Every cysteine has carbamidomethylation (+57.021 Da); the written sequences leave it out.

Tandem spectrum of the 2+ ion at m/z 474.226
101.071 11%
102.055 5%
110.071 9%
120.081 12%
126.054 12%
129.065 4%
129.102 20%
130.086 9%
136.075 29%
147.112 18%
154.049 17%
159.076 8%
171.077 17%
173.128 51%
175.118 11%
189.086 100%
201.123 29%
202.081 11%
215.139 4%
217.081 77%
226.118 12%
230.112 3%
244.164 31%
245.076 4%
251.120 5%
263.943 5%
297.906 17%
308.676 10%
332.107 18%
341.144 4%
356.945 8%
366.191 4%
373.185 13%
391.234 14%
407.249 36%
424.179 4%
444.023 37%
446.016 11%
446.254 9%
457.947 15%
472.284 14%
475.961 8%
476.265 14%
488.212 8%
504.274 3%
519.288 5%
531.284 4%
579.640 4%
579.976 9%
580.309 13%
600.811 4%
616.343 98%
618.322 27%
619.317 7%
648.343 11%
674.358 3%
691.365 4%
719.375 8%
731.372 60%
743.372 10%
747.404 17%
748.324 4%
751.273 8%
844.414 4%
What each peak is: y1 at 147.11 | y2 at 244.16 | y3 at 391.23 | y4 at 519.29 | y5 at 616.34 | y5^2 at 308.68 | y6 at 731.37 | y6^2 at 366.19 | b2 at 217.08 | b3 at 332.11 | y1-H2O at 129.10 | y1-NH3 at 130.09 | a2 at 189.09 | internal-PQ at 226.12 | internal-ED at 245.08 | internal-DPQ at 341.14 | internal-PQF at 373.19 | internal-DPQF at 488.21 | Imm-Q at 101.07 | Imm-E at 102.06 | Imm-F at 120.08
Ranking:
1. SEDPQFPK [high, 99%]
Elemental formula: C42H62N10O15; Calculated mass: 946.4396 Da; Matched intensity: 50%; Bond coverage: 6 of 7; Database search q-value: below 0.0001; Neutral mass: 946.437 Da; Residues whose order the peaks leave open: S1-E2

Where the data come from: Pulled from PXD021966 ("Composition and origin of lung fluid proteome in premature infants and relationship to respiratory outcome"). The sample was taken from Homo sapiens. Digestion was done with trypsin. Fragmentation was carried out by HCD, with Q Exactive as the instrument.